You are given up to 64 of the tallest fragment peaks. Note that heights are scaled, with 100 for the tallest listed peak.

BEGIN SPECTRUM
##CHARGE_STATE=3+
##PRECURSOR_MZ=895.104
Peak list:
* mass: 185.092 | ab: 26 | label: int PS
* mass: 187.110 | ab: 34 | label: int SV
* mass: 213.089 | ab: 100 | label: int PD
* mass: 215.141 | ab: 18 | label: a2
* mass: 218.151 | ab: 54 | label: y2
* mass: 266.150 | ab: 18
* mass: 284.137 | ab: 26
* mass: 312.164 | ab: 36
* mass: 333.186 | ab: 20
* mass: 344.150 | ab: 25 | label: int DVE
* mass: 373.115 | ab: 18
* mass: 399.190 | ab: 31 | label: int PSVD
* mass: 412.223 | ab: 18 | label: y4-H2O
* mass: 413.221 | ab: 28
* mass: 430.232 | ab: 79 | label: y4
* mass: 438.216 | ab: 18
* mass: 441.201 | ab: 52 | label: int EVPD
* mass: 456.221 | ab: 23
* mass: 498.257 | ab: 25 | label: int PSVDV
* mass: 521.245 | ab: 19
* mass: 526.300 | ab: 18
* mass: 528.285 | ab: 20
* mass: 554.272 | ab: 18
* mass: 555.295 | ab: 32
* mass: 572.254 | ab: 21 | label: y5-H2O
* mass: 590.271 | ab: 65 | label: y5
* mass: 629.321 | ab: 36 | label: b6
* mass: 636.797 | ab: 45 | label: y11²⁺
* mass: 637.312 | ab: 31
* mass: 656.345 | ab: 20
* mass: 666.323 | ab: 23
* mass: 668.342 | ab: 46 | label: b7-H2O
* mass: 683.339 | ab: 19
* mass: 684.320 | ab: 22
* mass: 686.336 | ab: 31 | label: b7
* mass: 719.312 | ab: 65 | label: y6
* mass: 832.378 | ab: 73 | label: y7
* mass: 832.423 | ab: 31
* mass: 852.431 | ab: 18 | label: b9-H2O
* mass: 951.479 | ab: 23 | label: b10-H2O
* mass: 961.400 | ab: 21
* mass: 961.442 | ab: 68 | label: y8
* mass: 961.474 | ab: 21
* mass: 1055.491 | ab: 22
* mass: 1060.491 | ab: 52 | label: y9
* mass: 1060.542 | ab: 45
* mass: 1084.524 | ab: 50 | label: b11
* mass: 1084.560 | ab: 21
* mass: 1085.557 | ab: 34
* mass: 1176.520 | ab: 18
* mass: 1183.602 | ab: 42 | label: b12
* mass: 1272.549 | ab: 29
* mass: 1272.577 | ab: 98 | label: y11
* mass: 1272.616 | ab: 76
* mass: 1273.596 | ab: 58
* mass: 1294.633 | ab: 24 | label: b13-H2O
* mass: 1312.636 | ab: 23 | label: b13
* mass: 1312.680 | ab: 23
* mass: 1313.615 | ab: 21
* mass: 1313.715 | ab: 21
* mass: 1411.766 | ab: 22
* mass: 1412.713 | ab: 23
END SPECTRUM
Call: LEGDLTGPSVDVEVPDVELEC[Carbamidomethyl]PDAK (high, 99%)
Modified residues: carbamidomethylation on C21; Molecular formula: C114H183N27O45S; Monoisotopic mass: 2682.2582 Da; Intensity explained: 58%; Taxon: Homo sapiens; Precursor neutral mass: 2682.290 Da; Residues the ladder does not order: L1-T6, P8-D11, P15-D16, P22-D23, A24-K25

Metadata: The sample material stems from Homo sapiens. enzyme=trypsin. The instrument used was TripleTOF 5600.